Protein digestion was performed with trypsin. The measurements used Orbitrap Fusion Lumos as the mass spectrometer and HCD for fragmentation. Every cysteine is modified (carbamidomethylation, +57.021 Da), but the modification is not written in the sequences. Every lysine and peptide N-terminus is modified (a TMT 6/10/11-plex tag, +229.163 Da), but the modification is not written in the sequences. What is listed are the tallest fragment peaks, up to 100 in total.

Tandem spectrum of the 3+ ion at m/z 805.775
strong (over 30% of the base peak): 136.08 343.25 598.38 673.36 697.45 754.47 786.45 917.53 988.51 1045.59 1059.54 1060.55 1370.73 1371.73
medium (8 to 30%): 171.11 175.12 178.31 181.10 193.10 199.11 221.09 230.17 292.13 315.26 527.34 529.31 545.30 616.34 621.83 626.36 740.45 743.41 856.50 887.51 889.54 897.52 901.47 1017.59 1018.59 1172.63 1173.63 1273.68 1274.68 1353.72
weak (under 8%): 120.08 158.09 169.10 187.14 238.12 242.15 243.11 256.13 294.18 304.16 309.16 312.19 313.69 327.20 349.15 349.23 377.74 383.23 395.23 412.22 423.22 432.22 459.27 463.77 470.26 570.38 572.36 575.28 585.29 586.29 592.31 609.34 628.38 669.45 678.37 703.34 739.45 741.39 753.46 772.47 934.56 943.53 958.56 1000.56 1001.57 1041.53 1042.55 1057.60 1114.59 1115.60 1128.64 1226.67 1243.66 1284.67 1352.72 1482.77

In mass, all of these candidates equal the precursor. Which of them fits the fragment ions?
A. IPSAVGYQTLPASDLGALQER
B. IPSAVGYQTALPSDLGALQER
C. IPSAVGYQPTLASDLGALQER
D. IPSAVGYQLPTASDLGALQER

C, IPSAVGYQPTLASDLGALQER.

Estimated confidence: almost certain, 99%
Annotated peaks:
imm. Y 136.08
y1-NH3+ 158.09
internal-AV 171.11
y1+ 175.12
internal-PT-H2O 181.10
internal-GY-CO 193.10
internal-PT 199.11
internal-GY 221.09
cleaved tag 230.17
internal-PSA-H2O 238.12
internal-LQ 242.15
internal-PSA 256.13
internal-YQ 292.13
internal-PTL-H2O 294.18
y2+ 304.16
internal-PTL 312.19
a1+ 315.26
b1+ 343.25
internal-GYQ 349.15
internal-PTLA 383.23
internal-PSAVG 412.22
y3+ 432.22
internal-PTLAS 470.26
b3+ 527.34
y4+ 545.30
a4+ 570.38
internal-PSAVGY 575.28
internal-PTLASD 585.29
b4+ 598.38
y5+ 616.34
a5+ 669.45
y6+ 673.36
b5+ 697.45
b6+ 754.47
y7+ 786.45
a7+ 889.54
y8+ 901.47
b7+ 917.53
y9+ 988.51
a8+ 1017.59
a8+ M+1 1018.59
y10-H2O+ 1041.53
b8+ 1045.59
y10+ 1059.54
y10+ M+1 1060.55
y11+ 1172.63
y11+ M+1 1173.63
b10-NH3+ 1226.67
y12+ 1273.68
y12+ M+1 1274.68
y13-H2O+ 1352.72
y13+ 1370.73
y13+ M+1 1371.73